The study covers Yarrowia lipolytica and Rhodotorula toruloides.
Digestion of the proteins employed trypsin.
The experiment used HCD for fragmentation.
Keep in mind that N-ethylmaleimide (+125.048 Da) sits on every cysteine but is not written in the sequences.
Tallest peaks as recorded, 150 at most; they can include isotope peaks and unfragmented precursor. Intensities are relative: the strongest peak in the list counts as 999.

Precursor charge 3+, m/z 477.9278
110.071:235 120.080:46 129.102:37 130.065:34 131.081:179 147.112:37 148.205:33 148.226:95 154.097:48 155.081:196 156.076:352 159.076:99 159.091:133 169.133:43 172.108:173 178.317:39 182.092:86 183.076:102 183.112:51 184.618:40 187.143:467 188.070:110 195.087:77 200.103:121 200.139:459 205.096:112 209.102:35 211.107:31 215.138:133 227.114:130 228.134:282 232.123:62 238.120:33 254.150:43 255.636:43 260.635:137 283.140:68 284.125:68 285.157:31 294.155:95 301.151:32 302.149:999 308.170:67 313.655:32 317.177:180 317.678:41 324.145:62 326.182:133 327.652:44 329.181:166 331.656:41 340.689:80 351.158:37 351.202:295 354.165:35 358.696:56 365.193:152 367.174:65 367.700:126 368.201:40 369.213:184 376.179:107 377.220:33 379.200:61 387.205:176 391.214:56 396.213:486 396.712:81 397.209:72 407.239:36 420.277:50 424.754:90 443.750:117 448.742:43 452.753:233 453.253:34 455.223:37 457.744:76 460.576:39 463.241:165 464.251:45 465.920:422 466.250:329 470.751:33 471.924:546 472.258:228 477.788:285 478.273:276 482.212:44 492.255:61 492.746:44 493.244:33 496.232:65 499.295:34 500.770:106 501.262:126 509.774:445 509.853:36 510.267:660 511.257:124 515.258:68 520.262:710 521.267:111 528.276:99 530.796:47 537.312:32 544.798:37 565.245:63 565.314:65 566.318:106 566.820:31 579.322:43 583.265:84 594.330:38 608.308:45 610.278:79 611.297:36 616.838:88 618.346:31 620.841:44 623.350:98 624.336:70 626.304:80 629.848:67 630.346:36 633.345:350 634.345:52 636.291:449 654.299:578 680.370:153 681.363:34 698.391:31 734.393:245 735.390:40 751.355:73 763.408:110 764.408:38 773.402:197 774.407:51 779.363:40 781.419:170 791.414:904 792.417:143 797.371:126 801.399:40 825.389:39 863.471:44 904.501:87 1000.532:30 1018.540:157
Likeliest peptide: QATINIGTIGHVAH
Certainty: 99%
Mods: none
Chemical formula: C62H102N20O19
Matched intensity: 60%
Measured neutral mass: 1430.762 Da
Specificity: one end was not made by the enzyme
Order not fixed by the main ion series: Q1-A2
Peak identities: 791.41 -> y8; 520.26 -> y5; 510.27 -> b5-18; 471.92 -> precursor-18^3; 396.21 -> y8^2; 187.14 -> int(TI-28); 200.14 -> int(IN-28); 509.77 -> y10^2; 156.08 -> y1; 633.35 -> y6; 228.13 -> int(IN); 734.39 -> y7; 110.07 -> immonium H; 452.75 -> y9^2; 472.26 -> precursor-18^3 iso1; 773.40 -> y8-18; 317.18 -> y6^2; 131.08 -> int(GT-28); 387.21 -> y8-18^2; 172.11 -> a2; 781.42 -> b8-18; 329.18 -> int(TIN); 463.24 -> y4; 1018.54 -> y10; 680.37 -> b7-18; 365.19 -> int(GHVA); 792.42 -> y8 iso1; 260.64 -> y5^2; 215.14 -> int(TI); 326.18 -> y3; 227.11 -> y2; 367.70 -> y7^2; 501.26 -> y10-17^2; 200.10 -> b2; 443.75 -> y9-18^2; 521.27 -> y5 iso1; 500.77 -> y10-18^2; 566.32 -> y11^2; 183.08 -> b2-17; 528.28 -> b5; 159.08 -> int(GT); 623.35 -> b6-18; 294.16 -> int(GHV); 616.84 -> y12^2; 904.50 -> y9; 182.09 -> b2-18; 396.71 -> y8^2 iso1; 195.09 -> int(GH); 624.34 -> b6-17; 284.13 -> b3-17; 283.14 -> b3-18; 629.85 -> b13-18^2; 308.17 -> y3-18; 232.12 -> y4^2; 358.70 -> y7-18^2; 634.35 -> y6 iso1; 774.41 -> y8-18 iso1; 317.68 -> y6^2 iso1; 368.20 -> y7^2 iso1; 735.39 -> y7 iso1; 594.33 -> b12-18^2; 544.80 -> b11-18^2; 630.35 -> b13-18^2 iso1; 407.24 -> int(IGHV); 209.10 -> y2-18; 453.25 -> y9^2 iso1; 301.15 -> b3; 566.82 -> y11^2 iso1; 285.16 -> int(NIG); 1000.53 -> y10-18